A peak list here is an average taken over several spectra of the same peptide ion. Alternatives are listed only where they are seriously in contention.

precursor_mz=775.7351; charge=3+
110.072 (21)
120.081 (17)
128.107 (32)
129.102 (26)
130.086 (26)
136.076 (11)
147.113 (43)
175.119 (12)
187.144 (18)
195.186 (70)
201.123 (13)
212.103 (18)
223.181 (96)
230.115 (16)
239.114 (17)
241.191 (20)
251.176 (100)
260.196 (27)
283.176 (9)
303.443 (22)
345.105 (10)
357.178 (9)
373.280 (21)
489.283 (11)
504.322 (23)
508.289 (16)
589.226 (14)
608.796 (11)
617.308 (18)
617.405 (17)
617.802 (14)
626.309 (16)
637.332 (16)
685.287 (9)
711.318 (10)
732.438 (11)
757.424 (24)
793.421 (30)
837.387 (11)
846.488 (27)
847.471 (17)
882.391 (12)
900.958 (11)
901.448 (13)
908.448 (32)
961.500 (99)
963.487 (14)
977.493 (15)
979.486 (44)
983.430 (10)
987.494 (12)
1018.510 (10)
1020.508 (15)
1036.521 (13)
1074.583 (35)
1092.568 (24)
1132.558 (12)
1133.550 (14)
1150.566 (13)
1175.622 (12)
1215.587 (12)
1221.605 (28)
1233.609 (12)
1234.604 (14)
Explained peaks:
147.113 → y1+ +K
260.196 → y2+ +I
373.280 → y3+ +L
187.144 → y3++
504.322 → y4+ +M
617.405 → y5+ +I
732.438 → y6+ +D
961.500 → y8+ +DN
1074.583 → y9+ +L
1175.622 → y10+ +T
979.486 → b8+
1036.521 → b9+ +G
1150.566 → b10+ +N
626.309 → b11++ +T
129.102 → y1-H2O+
130.086 → y1-NH3+
900.958 → y16-H2O++
901.448 → y16-NH3++
489.283 → b4-H2O+
1018.510 → b9-H2O+
1132.558 → b10-H2O+
1133.550 → b10-NH3+
1233.609 → b11-H2O+
617.308 → b11-H2O++
617.802 → b11-NH3++
212.103 → int(PN)
345.105 → int(DND)
110.072 → imm H
120.081 → imm F
1234.604 → b11-H2O+ isotope
Candidates:
1. IITH[Acetyl]PNFNGNTLDNDIMLIK (99%)
Elemental formula: C103H165N27O32S | Explained intensity: 45% | Bond coverage: 11 of 19 | Order not shown by the fragments: I1-N8, D13-N14

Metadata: The sample derives from Escherichia coli. Fragment ions were generated by HCD.